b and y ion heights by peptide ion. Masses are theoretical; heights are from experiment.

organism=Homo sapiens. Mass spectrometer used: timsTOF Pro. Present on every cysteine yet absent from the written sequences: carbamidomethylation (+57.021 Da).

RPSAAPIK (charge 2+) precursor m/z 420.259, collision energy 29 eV
260.197 717 y2+
357.250 999 y3+
412.230 472 b4+
483.267 656 b5+
580.320 631 b6+
586.356 502 y6+
683.409 539 y7+
693.404 239 b7+

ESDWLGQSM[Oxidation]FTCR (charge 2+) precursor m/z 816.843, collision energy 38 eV
332.109 757 b3+
335.150 704 y2+
436.197 696 y3+
518.188 515 b4+
583.266 386 y4+
631.272 954 b5+
688.294 605 b6+
730.301 583 y5+
816.352 757 b7+
817.333 999 y6+
903.384 734 b8+
945.392 500 y7+
1002.413 825 y8+
1050.420 424 b9+
1115.497 560 y9+
1416.604 159 y11+

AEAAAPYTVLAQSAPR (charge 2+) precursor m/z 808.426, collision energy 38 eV
272.124 999 b3+
343.161 526 b4+
414.198 513 b5+
558.299 460 y5+
629.337 833 y6+
674.314 480 b7+
742.421 573 y7+
775.362 706 b8+
841.489 386 y8+
942.537 346 y9+
1202.653 173 y11+

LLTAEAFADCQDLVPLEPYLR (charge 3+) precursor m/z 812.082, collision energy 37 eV
444.253 999 y7++
528.303 622 b5+
548.319 354 y4+
599.340 584 b6+
677.362 461 y5+
746.408 761 b7+
790.446 561 y6+
887.499 753 y7+
986.567 453 y8+

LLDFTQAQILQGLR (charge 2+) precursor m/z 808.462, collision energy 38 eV
342.202 999 b3+
345.224 279 y3+
473.283 511 y4+
489.271 438 b4+
586.367 248 y5+
590.318 318 b5+
699.451 391 y6+
718.377 283 b6+
789.414 263 b7+
827.510 356 y7+
898.547 228 y8+
917.473 112 b8+
1026.605 337 y9+
1127.653 655 y10+
1271.699 290 b11+
1274.722 143 y11+
1389.749 240 y12+
1502.833 50 y13+

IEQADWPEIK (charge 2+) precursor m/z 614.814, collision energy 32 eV
243.134 591 b2+
371.193 296 b3+
486.292 999 y4+
557.257 173 b5+
672.372 464 y5+
743.336 194 b6+
787.398 668 y6+
840.389 296 b7+
858.436 520 y7+
986.494 392 y8+
1115.537 489 y9+

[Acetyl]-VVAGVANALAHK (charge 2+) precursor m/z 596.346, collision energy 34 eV
241.155 348 b2+
284.172 999 y2+
312.192 420 b3+
355.209 463 y3+
369.213 603 b4+
468.293 468 y4+
653.362 497 b7+
653.373 275 y6+
724.399 323 b8+
724.410 357 y7+
823.478 608 y8+
880.500 420 y9+
951.537 680 y10+
1050.605 328 y11+

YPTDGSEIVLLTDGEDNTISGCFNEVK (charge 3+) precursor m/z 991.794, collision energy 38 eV
246.181 217 y2+
375.224 199 y3+
477.198 153 b4+
489.267 129 y4+
527.255 141 y9++
534.219 134 b5+
577.779 189 y10++
621.251 15 b6+
634.801 184 y11++
636.335 155 y5+
692.314 248 y12++
750.294 44 b7+
785.346 182 y14++
796.366 102 y6+
842.860 251 y15++
853.387 97 y7+
863.378 204 b8+
893.383 146 y16++
940.419 999 y8+
949.925 182 y17++
962.447 190 b9+
1006.467 127 y18++
1053.503 338 y9+
1056.002 156 y19++
1075.531 192 b10+
1154.551 195 y10+
1177.065 80 y21++
1188.615 253 b11+
1268.594 124 y11+
1289.662 122 b12+
1383.621 187 y12+
1404.689 138 b13+
1512.663 61 y13+
1590.753 93 b15+

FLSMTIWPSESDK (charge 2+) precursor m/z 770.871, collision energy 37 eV
261.160 561 b2+
262.140 160 y2+
349.172 787 y3+
478.214 948 y4+
479.232 955 b4+
565.246 416 y5+
580.280 503 b5+
662.299 999 y6+
693.364 343 b6+
848.378 809 y7+
879.443 255 b7+
961.463 503 y8+
1062.510 561 y9+
1063.528 131 b9+
1193.551 445 y10+
1279.603 197 b11+
1280.583 394 y11+
1394.630 372 b12+

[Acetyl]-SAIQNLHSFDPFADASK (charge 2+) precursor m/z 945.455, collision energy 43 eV
442.230 939 b4+
556.273 999 b5+
638.314 595 y6+
669.357 333 b6+
735.367 856 y7+
806.416 416 b7+
850.394 904 y8+
893.448 928 b8+
997.463 987 y9+
1084.495 749 y10+
1155.543 238 b10+
1656.765 761 b15+